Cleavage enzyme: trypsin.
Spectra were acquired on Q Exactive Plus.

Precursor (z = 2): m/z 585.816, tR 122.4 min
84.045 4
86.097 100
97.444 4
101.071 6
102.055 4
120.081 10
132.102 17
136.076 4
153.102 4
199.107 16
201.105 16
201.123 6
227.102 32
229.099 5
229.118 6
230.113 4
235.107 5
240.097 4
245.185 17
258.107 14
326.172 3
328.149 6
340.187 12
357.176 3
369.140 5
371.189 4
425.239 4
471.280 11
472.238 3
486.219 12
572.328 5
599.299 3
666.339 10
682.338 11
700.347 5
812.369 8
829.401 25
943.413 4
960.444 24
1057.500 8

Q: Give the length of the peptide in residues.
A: 10 residues.

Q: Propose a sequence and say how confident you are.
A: VEQELTPELL - 99%

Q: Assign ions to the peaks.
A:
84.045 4 immonium E-H2O
86.097 100 immonium L/I
97.444 4 ?
101.071 6 immonium Q
102.055 4 immonium E
120.081 10 ?
132.102 17 y1
136.076 4 ?
153.102 4 ?
199.107 16 internal-TP
201.105 16 ?
201.123 6 a2
227.102 32 internal-PE
229.099 5 ?
229.118 6 b2
230.113 4 internal-EQ-CO
235.107 5 ?
240.097 4 internal-EQ-H2O
245.185 17 y2
258.107 14 internal-EQ
326.172 3 ?
328.149 6 internal-TPE
340.187 12 internal-PEL
357.176 3 b3
369.140 5 ?
371.189 4 internal-QEL
425.239 4 ?
471.280 11 y4
472.238 3 internal-QELT
486.219 12 b4
572.328 5 y5
599.299 3 b5
666.339 10 ?
682.338 11 b6-H2O
700.347 5 b6
812.369 8 ?
829.401 25 ?
943.413 4 ?
960.444 24 ?
1057.500 8 ?

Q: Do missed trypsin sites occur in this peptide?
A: Zero missed sites.

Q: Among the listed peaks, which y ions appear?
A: y1, y2, y4 and y5.

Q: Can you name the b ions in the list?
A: b2, b3, b4, b5 and b6.